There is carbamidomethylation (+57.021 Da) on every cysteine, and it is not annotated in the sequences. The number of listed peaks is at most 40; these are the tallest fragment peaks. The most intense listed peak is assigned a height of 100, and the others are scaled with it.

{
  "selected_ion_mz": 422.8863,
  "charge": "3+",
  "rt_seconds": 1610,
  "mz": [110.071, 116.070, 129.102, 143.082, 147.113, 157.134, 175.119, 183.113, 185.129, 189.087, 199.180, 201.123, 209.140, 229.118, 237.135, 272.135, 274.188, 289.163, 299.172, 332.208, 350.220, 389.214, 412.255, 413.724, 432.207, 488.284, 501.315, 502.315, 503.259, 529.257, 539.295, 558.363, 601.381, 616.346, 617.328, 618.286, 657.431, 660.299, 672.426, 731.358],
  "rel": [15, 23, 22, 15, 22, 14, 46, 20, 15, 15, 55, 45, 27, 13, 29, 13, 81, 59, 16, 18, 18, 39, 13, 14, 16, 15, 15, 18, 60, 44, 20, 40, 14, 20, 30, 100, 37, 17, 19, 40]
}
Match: HVIDGQEVDVR
Assignment confidence: 99%
Modifications: none | Chemical formula: C53H87N17O19 | Matched intensity: 28% | Bond coverage: 7 of 10 | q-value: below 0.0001 | Species: Toxoplasma gondii | Order taken from the database: H1-V2, D4-Q6
Peak assignments: 274.188 y2+, 175.119 y1+, 389.214 y3+, 617.328 y5+, 237.135 b2+, 209.140 a2+, 350.220 b3+, 332.208 b3-H2O+, 488.284 y4+, 110.071 immonium H

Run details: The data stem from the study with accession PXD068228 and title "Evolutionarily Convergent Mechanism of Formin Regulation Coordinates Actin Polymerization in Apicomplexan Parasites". Sample: Toxoplasma gondii ME49. Experimental condition: strain: ME49; extract: in-gel tryptic digest. Protein cleavage by trypsin. MS/MS acquired on Orbitrap Eclipse.